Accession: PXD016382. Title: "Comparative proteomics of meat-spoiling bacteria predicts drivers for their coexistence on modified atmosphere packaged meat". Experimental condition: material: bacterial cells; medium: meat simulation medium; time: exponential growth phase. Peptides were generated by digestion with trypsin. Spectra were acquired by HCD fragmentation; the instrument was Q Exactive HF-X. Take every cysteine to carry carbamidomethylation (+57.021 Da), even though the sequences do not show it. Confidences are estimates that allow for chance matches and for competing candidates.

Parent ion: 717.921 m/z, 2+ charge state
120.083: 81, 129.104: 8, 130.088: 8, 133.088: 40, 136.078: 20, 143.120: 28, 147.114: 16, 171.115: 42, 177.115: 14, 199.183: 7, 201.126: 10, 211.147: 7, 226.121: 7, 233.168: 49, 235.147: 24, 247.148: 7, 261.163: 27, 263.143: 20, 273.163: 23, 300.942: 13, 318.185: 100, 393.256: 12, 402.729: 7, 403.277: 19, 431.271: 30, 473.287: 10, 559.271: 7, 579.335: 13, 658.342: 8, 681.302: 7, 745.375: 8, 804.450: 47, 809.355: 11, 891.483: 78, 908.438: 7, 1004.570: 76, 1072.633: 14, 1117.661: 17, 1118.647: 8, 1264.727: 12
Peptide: AVFIISPQWFVK, probability 99%
Modifications: none
Calculated mass: 1433.8071 Da
Explained intensity: 75%
Bonds covered: 8 of 11
Order taken from the database: A1-V2, P7-Q8, F10-V11
Identified fragments: {"120.083": "imm(F)", "129.104": "y1-H2O", "130.088": "y1-NH3", "143.120": "a2", "147.114": "y1", "171.115": "b2", "201.126": "int IS", "226.121": "int PQ", "233.168": "int FI-CO", "247.148": "int VF", "261.163": "int FI", "318.185": "b3", "393.256": "y3", "402.729": "y6++", "403.277": "a4", "431.271": "b4", "559.271": "int PQWF", "579.335": "y4", "658.342": "int PQWFV", "804.450": "y6", "891.483": "y7", "1004.570": "y8", "1117.661": "y9", "1264.727": "y10"}